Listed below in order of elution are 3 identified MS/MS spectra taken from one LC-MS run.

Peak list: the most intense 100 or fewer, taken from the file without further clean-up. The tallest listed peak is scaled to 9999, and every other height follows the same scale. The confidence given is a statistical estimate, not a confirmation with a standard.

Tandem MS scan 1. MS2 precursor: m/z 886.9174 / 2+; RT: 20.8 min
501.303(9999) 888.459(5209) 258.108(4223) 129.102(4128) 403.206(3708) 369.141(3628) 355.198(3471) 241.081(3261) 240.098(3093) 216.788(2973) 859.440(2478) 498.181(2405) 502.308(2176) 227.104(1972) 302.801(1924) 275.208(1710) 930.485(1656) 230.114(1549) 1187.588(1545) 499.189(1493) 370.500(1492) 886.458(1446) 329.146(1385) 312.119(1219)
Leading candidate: QEQEAEQASEAAPEKK 90%
Intensity explained: 70%
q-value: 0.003
Fragment matches:
* 129.102 = y1-H2O+
* 227.104 = PE internal
* 230.114 = a2+
* 240.098 = b2-H2O+
* 241.081 = b2-NH3+
* 258.108 = b2+
* 275.208 = y2+
* 329.146 = QEA internal
* 355.198 = PEK internal
* 369.141 = b3-NH3+
* 498.181 = b4-NH3+
* 499.189 = b4-NH3+ isotope
* 501.303 = y4+
* 502.308 = y4+ isotope
* 930.485 = y9+
* 1187.588 = y11+

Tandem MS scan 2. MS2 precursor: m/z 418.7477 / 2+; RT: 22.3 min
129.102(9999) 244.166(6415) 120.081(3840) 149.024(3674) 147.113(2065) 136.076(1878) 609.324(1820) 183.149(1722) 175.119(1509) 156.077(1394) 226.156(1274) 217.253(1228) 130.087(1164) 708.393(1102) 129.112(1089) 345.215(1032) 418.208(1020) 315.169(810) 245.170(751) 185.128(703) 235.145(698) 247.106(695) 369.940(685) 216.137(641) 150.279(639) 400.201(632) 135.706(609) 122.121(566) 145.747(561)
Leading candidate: KVYTTPK 90%
Intensity explained: 55%
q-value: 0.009
Fragment matches:
* 129.102 = y1-H2O+
* 130.087 = y1-NH3+
* 136.076 = imm(Y)
* 147.113 = y1+
* 226.156 = y2-H2O+
* 244.166 = y2+
* 245.170 = y2+ isotope
* 345.215 = y3+
* 609.324 = y5+
* 708.393 = y6+

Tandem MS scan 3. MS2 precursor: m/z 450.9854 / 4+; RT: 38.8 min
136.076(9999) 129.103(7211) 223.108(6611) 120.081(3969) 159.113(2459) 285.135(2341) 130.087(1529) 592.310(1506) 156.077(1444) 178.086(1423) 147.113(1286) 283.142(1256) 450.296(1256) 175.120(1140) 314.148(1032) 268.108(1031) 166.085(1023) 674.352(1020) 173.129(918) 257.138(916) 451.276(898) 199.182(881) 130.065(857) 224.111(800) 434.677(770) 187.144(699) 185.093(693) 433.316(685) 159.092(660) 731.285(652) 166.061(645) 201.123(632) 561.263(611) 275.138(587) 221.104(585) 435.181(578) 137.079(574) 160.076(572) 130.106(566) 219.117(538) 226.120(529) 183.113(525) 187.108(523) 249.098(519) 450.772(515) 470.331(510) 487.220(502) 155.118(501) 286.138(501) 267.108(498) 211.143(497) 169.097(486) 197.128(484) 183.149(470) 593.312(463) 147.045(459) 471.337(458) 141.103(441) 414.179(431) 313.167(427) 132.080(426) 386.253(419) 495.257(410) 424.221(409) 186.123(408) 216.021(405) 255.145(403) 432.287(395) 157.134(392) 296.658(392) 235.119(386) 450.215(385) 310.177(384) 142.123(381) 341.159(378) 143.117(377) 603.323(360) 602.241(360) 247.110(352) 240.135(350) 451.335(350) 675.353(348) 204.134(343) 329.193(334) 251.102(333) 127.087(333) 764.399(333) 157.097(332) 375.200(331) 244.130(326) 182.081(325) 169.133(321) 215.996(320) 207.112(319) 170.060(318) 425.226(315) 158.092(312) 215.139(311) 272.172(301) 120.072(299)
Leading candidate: YSVM[+15.9949]VKLDKEPANYK 99%
Intensity explained: 39%
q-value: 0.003
Fragment matches:
* 129.103 = y1-H2O+
* 130.087 = y1-NH3+
* 130.106 = y1-H2O+ isotope
* 136.076 = imm(Y)
* 137.079 = imm(Y) isotope
* 147.113 = y1+
* 223.108 = a2+
* 224.111 = a2+ isotope
* 251.102 = b2+
* 283.142 = PAN internal
* 296.658 = y5++
* 310.177 = y2+
* 424.221 = y3+
* 495.257 = y4+
* 592.310 = y5+
* 593.312 = y5+ isotope
* 603.323 = y10++

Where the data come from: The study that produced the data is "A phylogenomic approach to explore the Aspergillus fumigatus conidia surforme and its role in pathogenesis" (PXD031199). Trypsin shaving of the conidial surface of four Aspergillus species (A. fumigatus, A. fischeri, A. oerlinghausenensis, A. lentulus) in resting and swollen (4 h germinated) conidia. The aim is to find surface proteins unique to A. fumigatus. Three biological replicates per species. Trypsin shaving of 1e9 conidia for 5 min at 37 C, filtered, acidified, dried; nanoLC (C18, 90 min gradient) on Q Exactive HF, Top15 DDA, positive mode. Conditions of this sample: material: conidial surface peptides (trypsin shaving); medium: potato dextrose agar. Proteins were proteolysed with trypsin. Instrument for these spectra: Q Exactive HF.